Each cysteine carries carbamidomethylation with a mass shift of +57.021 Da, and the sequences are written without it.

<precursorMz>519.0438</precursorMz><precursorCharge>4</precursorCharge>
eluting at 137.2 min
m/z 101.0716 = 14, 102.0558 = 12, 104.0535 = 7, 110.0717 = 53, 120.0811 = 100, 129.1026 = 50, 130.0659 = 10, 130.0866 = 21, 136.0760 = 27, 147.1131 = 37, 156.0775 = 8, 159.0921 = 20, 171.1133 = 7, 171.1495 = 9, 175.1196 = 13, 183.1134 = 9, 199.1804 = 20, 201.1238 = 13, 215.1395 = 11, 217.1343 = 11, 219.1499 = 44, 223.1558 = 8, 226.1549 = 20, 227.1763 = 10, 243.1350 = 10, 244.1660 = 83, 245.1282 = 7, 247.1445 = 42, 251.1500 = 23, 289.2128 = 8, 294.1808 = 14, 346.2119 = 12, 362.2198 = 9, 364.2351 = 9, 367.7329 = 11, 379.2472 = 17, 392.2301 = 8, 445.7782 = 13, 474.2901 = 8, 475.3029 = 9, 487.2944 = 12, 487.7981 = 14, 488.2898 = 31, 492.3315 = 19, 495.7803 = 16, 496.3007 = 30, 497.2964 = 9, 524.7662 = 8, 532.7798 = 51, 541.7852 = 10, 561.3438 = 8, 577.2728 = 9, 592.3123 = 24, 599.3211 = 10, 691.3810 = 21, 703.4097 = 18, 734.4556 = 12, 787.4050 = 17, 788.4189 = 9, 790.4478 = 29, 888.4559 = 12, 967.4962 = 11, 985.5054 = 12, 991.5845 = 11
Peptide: KLHIIEVGTPPTGNQPFPK - 99%
Precursor error: +2.0 ppm | Intensity explained: 68% | Bond coverage: 11 of 18 | From protein: Clathrin heavy chain 1 (CLTC, Q00610) | Organism: Homo sapiens | Measured neutral mass: 2072.146 Da
Assignments:
m/z 101.0716 = 14 "immonium Q", 102.0558 = 12 "immonium E", 104.0535 = 7 "?", 110.0717 = 53 "immonium H", 120.0811 = 100 "immonium F", 129.1026 = 50 "y1-H2O", 130.0659 = 10 "?", 130.0866 = 21 "y1-NH3", 136.0760 = 27 "?", 147.1131 = 37 "y1", 156.0775 = 8 "?", 159.0921 = 20 "?", 171.1133 = 7 "?", 171.1495 = 9 "?", 175.1196 = 13 "?", 183.1134 = 9 "?", 199.1804 = 20 "internal-II-CO", 201.1238 = 13 "?", 215.1395 = 11 "internal-IE-CO", 217.1343 = 11 "internal-PF-CO", 219.1499 = 44 "?", 223.1558 = 8 "internal-LH-CO", 226.1549 = 20 "y2-H2O", 227.1763 = 10 "internal-II", 243.1350 = 10 "internal-IE", 244.1660 = 83 "y2", 245.1282 = 7 "internal-PF", 247.1445 = 42 "?", 251.1500 = 23 "internal-LH", 289.2128 = 8 "?", 294.1808 = 14 "?", 346.2119 = 12 "?", 362.2198 = 9 "b3-NH3", 364.2351 = 9 "internal-LHI", 367.7329 = 11 "b6 2+", 379.2472 = 17 "b3", 392.2301 = 8 "?", 445.7782 = 13 "b8 2+", 474.2901 = 8 "?", 475.3029 = 9 "b4-NH3", 487.2944 = 12 "b9-H2O 2+", 487.7981 = 14 "b9-H2O 2+ isotope", 488.2898 = 31 "y4", 492.3315 = 19 "b4", 495.7803 = 16 "?", 496.3007 = 30 "b9 2+", 497.2964 = 9 "?", 524.7662 = 8 "?", 532.7798 = 51 "y10-H2O 2+", 541.7852 = 10 "y10 2+", 561.3438 = 8 "?", 577.2728 = 9 "?", 592.3123 = 24 "y11 2+", 599.3211 = 10 "y5-NH3", 691.3810 = 21 "?", 703.4097 = 18 "?", 734.4556 = 12 "b6", 787.4050 = 17 "y7", 788.4189 = 9 "?", 790.4478 = 29 "?", 888.4559 = 12 "y8", 967.4962 = 11 "y9-H2O", 985.5054 = 12 "y9", 991.5845 = 11 "b9"

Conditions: The analysed material came from Homo sapiens. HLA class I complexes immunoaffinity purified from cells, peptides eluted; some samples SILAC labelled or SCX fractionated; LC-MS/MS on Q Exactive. Recorded for this sample: material: cells; extract: HLA class I bound peptides (immunoprecipitation); fraction: SCX fraction 3. Tandem mass spectra were obtained by HCD.